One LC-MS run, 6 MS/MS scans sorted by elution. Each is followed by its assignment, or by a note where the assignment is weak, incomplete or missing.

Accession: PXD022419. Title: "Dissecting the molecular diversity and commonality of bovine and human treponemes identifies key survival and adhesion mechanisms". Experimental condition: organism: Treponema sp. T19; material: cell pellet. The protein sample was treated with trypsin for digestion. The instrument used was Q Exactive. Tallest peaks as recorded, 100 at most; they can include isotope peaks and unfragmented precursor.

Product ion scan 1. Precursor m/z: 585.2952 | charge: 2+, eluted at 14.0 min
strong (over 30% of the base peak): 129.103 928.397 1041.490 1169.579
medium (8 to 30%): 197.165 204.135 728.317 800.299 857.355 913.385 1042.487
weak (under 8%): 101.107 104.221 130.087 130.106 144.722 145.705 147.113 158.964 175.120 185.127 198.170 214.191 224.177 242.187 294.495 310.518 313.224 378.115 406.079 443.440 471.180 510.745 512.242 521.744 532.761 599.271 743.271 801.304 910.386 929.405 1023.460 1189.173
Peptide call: KLAEESSAQGK and a sodium ion in place of a proton (+21.982 Da), position not fixed by the fragments
Chance of being right: 90%
Neutral mass: 1168.576 Da
Fragment ions: 101.11 is a1, 129.10 is y1-H2O, 130.09 is y1-NH3, 130.11 is y1-H2O isotope, 147.11 is y1, 185.13 is int(LA), 204.14 is y2, 214.19 is a2, 224.18 is b2-H2O, 242.19 is b2, 313.22 is b3, 512.24 is b10²⁺, 728.32 is y7, 857.36 is y8, 910.39 is y9-H2O, 928.40 is y9, 929.41 is y9 isotope, 1023.46 is b10, 1041.49 is y10, 1042.49 is y10 isotope, 1169.58 is precursor

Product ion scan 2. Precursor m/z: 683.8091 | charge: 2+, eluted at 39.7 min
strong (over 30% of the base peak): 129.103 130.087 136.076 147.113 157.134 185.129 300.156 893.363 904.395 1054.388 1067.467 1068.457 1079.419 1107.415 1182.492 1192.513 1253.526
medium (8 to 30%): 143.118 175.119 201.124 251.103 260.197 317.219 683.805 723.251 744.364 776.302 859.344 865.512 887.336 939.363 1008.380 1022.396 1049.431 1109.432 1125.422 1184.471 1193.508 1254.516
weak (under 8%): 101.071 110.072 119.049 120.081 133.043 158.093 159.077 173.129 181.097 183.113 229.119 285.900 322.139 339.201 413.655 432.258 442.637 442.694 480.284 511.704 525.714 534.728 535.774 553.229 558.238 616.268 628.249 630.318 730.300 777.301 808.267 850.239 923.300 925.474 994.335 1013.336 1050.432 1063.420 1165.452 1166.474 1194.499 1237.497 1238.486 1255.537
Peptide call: unassigned
Neutral mass: 1365.604 Da

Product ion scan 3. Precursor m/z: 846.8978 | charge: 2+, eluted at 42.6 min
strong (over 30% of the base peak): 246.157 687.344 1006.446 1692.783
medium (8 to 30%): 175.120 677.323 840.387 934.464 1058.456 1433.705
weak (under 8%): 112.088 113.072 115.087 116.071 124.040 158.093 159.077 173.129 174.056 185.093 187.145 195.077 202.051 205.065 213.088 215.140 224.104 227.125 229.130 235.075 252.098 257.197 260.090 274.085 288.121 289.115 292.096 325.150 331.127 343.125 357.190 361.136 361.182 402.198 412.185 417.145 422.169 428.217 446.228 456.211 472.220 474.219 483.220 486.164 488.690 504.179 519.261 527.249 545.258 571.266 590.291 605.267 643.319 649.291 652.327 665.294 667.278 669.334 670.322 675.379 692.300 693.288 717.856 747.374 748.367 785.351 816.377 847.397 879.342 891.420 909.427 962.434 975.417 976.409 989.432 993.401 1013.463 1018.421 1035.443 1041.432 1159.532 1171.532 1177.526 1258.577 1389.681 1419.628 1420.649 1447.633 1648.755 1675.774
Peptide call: unidentified
Neutral mass: 1691.781 Da

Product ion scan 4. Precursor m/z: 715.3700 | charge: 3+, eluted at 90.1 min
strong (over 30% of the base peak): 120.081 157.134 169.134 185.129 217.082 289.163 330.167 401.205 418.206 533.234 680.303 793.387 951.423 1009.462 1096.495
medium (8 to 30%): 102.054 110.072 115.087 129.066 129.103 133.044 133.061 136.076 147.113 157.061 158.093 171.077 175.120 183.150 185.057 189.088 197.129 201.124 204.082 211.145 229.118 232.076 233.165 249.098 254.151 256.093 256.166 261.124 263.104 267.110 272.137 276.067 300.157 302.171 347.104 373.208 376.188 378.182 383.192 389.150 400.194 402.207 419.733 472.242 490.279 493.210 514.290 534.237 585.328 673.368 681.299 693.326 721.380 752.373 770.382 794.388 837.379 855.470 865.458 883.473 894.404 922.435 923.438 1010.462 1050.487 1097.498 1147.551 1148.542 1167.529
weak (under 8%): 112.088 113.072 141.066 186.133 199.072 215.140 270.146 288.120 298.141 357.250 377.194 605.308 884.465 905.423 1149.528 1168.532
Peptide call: EHKLDFILPVGGGSSIDC(cam)AK picked at isotope +1
Chance of being right: 99%
Neutral mass: 2143.088 Da (M+1 peak)
Fragment ions: 102.05 is a1, 110.07 is immonium H, 120.08 is immonium F, 129.10 is y1-H2O, 133.04 is immonium C(cam), 147.11 is y1, 201.12 is y2-NH3, 249.10 is b2-H2O, 254.15 is int(PVG), 267.11 is b2, 347.10 is int(DC(cam)A), 376.19 is int(LDF), 378.18 is y3, 389.15 is int(IDC(cam)), 490.28 is b4-H2O, 493.21 is y4, 605.31 is b5-H2O, 673.37 is b13-H2O²⁺, 693.33 is y6, 752.37 is b6-H2O, 770.38 is b6, 837.38 is y8, 855.47 is a7, 865.46 is b7-H2O, 883.47 is b7, 894.40 is y9, 951.42 is y10, 1050.49 is y11, 1147.55 is y12

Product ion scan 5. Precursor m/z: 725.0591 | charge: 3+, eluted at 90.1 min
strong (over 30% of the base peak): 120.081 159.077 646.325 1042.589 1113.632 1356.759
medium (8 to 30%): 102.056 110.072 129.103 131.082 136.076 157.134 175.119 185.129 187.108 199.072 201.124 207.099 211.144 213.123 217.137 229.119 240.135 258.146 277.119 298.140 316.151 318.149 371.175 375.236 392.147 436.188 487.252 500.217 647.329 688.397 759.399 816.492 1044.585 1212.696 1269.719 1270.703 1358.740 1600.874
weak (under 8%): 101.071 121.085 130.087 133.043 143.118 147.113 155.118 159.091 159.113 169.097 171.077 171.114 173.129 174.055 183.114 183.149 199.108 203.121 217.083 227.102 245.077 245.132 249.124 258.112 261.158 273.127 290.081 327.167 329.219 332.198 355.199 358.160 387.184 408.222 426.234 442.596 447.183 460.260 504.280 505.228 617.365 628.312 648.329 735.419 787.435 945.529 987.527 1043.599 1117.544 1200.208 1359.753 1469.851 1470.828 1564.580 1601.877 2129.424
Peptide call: no reliable match
Neutral mass: 2172.155 Da

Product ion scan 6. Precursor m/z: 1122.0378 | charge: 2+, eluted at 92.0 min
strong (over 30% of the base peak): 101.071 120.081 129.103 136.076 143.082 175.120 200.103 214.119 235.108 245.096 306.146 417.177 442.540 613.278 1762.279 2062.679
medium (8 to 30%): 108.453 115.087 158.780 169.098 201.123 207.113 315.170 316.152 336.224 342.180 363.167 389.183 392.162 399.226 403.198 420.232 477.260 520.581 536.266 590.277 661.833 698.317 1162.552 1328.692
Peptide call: AAAQYAPM(ox)FITSYLYDLC(cam)K picked at isotope +1
Chance of being right: 75%
Neutral mass: 2242.061 Da (M+1 peak)
Fragment ions: 101.07 is immonium Q, 115.09 is a2, 120.08 is immonium F, 129.10 is y1-H2O, 136.08 is immonium Y, 143.08 is b2, 214.12 is b3, 342.18 is b4, 363.17 is int(AQY), 403.20 is y3-NH3, 420.23 is y3, 698.32 is y5, 1162.55 is y9